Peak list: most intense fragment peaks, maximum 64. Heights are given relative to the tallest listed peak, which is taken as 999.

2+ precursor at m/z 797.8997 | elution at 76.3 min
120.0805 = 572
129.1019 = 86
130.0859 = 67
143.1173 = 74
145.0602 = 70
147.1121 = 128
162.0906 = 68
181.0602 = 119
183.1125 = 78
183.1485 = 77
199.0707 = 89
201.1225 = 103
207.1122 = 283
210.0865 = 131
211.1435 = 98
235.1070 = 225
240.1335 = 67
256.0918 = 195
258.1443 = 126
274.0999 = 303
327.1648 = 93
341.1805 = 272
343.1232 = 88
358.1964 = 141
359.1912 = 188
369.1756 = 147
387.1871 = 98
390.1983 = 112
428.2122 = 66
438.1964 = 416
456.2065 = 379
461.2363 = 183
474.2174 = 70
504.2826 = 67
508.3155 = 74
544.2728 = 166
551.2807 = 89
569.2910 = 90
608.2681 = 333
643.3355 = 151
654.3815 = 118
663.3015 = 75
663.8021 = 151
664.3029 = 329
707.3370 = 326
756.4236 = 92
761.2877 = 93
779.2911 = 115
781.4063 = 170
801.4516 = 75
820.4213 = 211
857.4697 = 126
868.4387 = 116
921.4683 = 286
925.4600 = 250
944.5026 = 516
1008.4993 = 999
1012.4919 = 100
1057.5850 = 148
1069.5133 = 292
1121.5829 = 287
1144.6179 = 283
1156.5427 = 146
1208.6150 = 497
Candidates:
- ESGLSISTLVM[+15.9949]ANEK (prob. 0.99)
Molecular formula: C66H115N17O26S
Error: -4.5 ppm
Share of listed intensity explained: 58%
Cleavages seen: 11 of 14
Order taken from the database: E1-G3, N13-E14
Matched peaks:
* 147.1121 = y1
* 390.1983 = y3
* 461.2363 = y4
* 608.2681 = y5
* 707.3370 = y6
* 820.4213 = y7
* 921.4683 = y8
* 1008.4993 = y9
* 1121.5829 = y10
* 1208.6150 = y11
* 274.0999 = b3
* 387.1871 = b4
* 474.2174 = b5
* 129.1019 = y1-H2O
* 130.0859 = y1-NH3
* 258.1443 = y2-H2O
* 544.2728 = y5-CH4SO
* 643.3355 = y6-CH4SO
* 756.4236 = y7-CH4SO
* 857.4697 = y8-CH4SO
* 944.5026 = y9-CH4SO
* 1057.5850 = y10-CH4SO
* 1144.6179 = y11-CH4SO
* 199.0707 = b2-H2O
* 256.0918 = b3-H2O
* 369.1756 = b4-H2O
* 456.2065 = b5-H2O
* 569.2910 = b6-H2O
* 359.1912 = a4
* 145.0602 = int. SG
* 183.1125 = int. LS-H2O
* 201.1225 = int. LS

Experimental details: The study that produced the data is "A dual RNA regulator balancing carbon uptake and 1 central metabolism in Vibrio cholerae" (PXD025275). Biological source: Vibrio cholerae O1 biovar El Tor str. N16961. Co-immunoprecipitation proteomics to identify proteins binding the small protein VcdP in Vibrio cholerae. Wild-type cells carrying an empty vector control or a SPA-tagged VcdP over-expression plasmid were pulled down with anti-FLAG antibody, in three replicates each. Sample conditions: material: cell lysate immunoprecipitate; genotype: wild type with SPA-tagged vcdP over-expression plasmid; treatment: anti-FLAG pull-down; medium: LB; time: mid-log phase. The digest was prepared with trypsin. The measurements used Q Exactive Plus as the mass spectrometer and HCD for fragmentation.